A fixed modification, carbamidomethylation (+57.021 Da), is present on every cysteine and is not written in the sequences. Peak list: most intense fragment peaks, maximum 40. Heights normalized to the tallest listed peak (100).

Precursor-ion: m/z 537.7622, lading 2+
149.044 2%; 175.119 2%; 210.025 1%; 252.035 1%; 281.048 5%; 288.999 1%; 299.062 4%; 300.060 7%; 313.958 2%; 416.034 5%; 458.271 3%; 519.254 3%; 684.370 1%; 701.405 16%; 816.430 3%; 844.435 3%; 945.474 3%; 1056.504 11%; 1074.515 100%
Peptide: EEDSRPVSR, probability 99%
Modified residues: none | Bonds covered: 5 of 8 | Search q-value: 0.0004 | Residues the ladder does not order: S4-R5, P6-S8
Peaks accounted for: 175.119 is y1+, 458.271 is y4+, 701.405 is y6+, 816.430 is y7+, 945.474 is y8+, 1074.515 is precursor+

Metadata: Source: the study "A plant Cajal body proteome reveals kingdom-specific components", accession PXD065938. Organism(s): Nicotiana benthamiana. The sample: material: leaf nuclear fractions and isolated Cajal bodies; extract: fluorescence-activated sorted nuclei and particles, crosslink reversed; method: label-free, Orbitrap Exploris 480, top20 HCD; pooled peak list. The peptides result from digestion with trypsin. Multiply charged fragments may be listed at their singly charged m/z, since the data were charge-deconvoluted.